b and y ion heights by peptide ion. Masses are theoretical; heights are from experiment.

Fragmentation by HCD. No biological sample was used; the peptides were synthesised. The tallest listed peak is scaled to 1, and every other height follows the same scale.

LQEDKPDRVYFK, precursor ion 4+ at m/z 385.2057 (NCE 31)
147.113	0.345 [y(1)]
242.150	0.074 [b(2)]
294.181	0.147 [y(2)]
308.836	0.045 [y(7)(3+)]
351.534	0.040 [y(8)(3+)]
356.711	0.135 [y(5)(2+)]
371.193	0.015 [b(3)]
389.877	0.066 [y(9)(3+)]
414.224	0.066 [y(6)(2+)]
432.891	0.012 [y(10)(3+)]
457.245	0.049 [y(3)]
462.751	1.000 [y(7)(2+)]
464.570	0.063 [b(11)(3+)]
475.577	0.011 [y(11)(3+)]
526.798	0.188 [y(8)(2+)]
556.313	0.020 [y(4)]
584.311	0.111 [y(9)(2+)]
648.833	0.045 [y(10)(2+)]
711.367	0.008 [b(6)]
712.414	0.031 [y(5)]
827.441	0.048 [y(6)]
924.494	0.171 [y(7)]

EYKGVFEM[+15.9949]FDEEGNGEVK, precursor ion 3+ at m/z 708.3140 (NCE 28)
147.113	0.290 [y(1)]
246.181	0.218 [y(2)]
293.113	0.073 [b(2)]
375.224	0.048 [y(3)]
432.245	0.221 [y(4)]
478.230	0.062 [b(4)]
500.726	0.077 [b(8)(2+)]
546.288	0.111 [y(5)]
562.249	0.071 [y(10)(2+)]
577.298	0.180 [b(5)]
603.310	0.947 [y(6)]
631.774	0.048 [b(10)(2+)]
635.766	0.036 [y(11)(2+)]
724.366	0.150 [b(6)]
732.352	0.664 [y(7)]
853.409	0.225 [b(7)]
861.395	0.722 [y(8)]
915.914	0.118 [y(16)(2+)]
976.422	1.000 [y(9)]
1000.444	0.175 [b(8)]
1123.490	0.515 [y(10)]
1147.513	0.042 [b(9)]
1262.540	0.053 [b(10)]
1270.526	0.072 [y(11)]

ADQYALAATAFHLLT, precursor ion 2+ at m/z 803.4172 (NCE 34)
120.066	0.019 [y(1)]
187.071	0.373 [b(2)]
233.150	0.037 [y(2)]
315.130	1.000 [b(3)]
478.193	0.378 [b(4)]
483.293	0.396 [y(4)]
549.230	0.248 [b(5)]
630.361	0.091 [y(5)]
662.314	0.082 [b(6)]
701.398	0.059 [y(6)]
733.352	0.045 [b(7)]
802.446	0.064 [y(7)]
804.389	0.018 [b(8)]
873.483	0.107 [y(8)]
905.436	0.004 [b(9)]
944.520	0.165 [y(9)]
1057.604	0.117 [y(10)]
1128.641	0.109 [y(11)]
1260.601	0.011 [b(12)]
1291.704	0.050 [y(12)]
1373.685	0.009 [b(13)]

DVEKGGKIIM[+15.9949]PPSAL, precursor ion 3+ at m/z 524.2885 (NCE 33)
132.102	1.000 [y(1)]
203.139	0.233 [y(2)]
215.103	0.183 [b(2)]
265.134	0.019 [b(5)(2+)]
290.171	0.006 [y(3)]
344.145	0.062 [b(3)]
387.224	0.007 [y(4)]
414.235	0.010 [b(8)(2+)]
470.777	0.013 [b(9)(2+)]
472.240	0.011 [b(4)]
484.277	0.038 [y(5)]
529.262	0.017 [b(5)]
544.294	0.067 [b(10)(2+)]
586.283	0.009 [b(6)]
592.821	0.052 [b(11)(2+)]
641.347	0.019 [b(12)(2+)]
684.863	0.052 [b(13)(2+)]
714.378	0.016 [b(7)]
720.382	0.068 [b(14)(2+)]
827.462	0.012 [b(8)]
940.546	0.020 [b(9)]
1087.582	0.051 [b(10)]

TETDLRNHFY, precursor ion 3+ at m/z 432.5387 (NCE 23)
182.081	0.051 [y(1)]
231.098	0.264 [b(2)]
329.150	0.091 [y(2)]
332.145	0.009 [b(3)]
368.680	0.004 [y(5)(2+)]
415.704	0.002 [b(7)(2+)]
425.222	0.584 [y(6)(2+)]
447.172	0.063 [b(4)]
482.735	0.035 [y(7)(2+)]
484.233	0.085 [b(8)(2+)]
533.259	1.000 [y(8)(2+)]
557.767	0.035 [b(9)(2+)]
597.781	0.340 [y(9)(2+)]
736.353	0.002 [y(5)]
830.400	0.005 [b(7)]
849.437	0.004 [y(6)]
964.464	0.002 [y(7)]
967.459	0.005 [b(8)]

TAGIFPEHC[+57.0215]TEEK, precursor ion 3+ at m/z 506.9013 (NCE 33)
147.113	0.178 [y(1)]
173.092	0.400 [b(2)]
230.114	0.159 [b(3)]
276.155	0.121 [y(2)]
343.198	0.023 [b(4)]
402.171	0.109 [y(6)(2+)]
405.198	0.015 [y(3)]
466.693	0.025 [y(7)(2+)]
515.219	1.000 [y(8)(2+)]
588.753	0.618 [y(9)(2+)]
666.276	0.188 [y(5)]
673.806	0.154 [y(11)(2+)]
709.324	0.069 [y(12)(2+)]
803.335	0.261 [y(6)]
932.378	0.144 [y(7)]
1029.431	0.825 [y(8)]
1176.499	0.094 [y(9)]

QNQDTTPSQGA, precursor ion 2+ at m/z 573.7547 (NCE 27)
147.076	0.272 [y(2)]
243.109	0.058 [b(2)]
275.135	0.219 [y(3)]
362.167	0.052 [y(4)]
371.167	0.161 [b(3)]
459.220	1.000 [y(5)]
486.194	0.103 [b(4)]
560.267	0.242 [y(6)]
587.242	0.140 [b(5)]
688.290	0.504 [b(6)]
872.374	0.054 [b(8)]

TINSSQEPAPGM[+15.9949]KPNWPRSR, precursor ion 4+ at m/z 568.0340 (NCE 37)
175.119	0.169 [y(1)]
215.139	0.264 [b(2)]
329.182	0.075 [b(3)]
447.900	0.361 [y(11)(3+)]
456.744	0.193 [y(7)(2+)]
503.930	0.064 [y(13)(3+)]
515.305	0.062 [y(4)]
520.791	0.112 [y(8)(2+)]
594.309	0.097 [y(9)(2+)]
622.819	0.135 [y(10)(2+)]
671.346	0.702 [y(11)(2+)]
701.384	0.070 [y(5)]
706.864	0.071 [y(12)(2+)]
755.391	1.000 [y(13)(2+)]
819.912	0.102 [y(14)(2+)]
912.480	0.100 [y(7)]
927.457	0.078 [y(16)(2+)]

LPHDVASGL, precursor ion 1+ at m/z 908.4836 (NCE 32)
348.203	0.503 [b(3)]
463.230	0.618 [b(4)]
562.298	0.495 [b(5)]
633.336	0.422 [b(6)]
698.347	1.000 [y(7)]
720.367	0.194 [b(7)]
777.389	0.204 [b(8)]
795.400	0.329 [y(8)]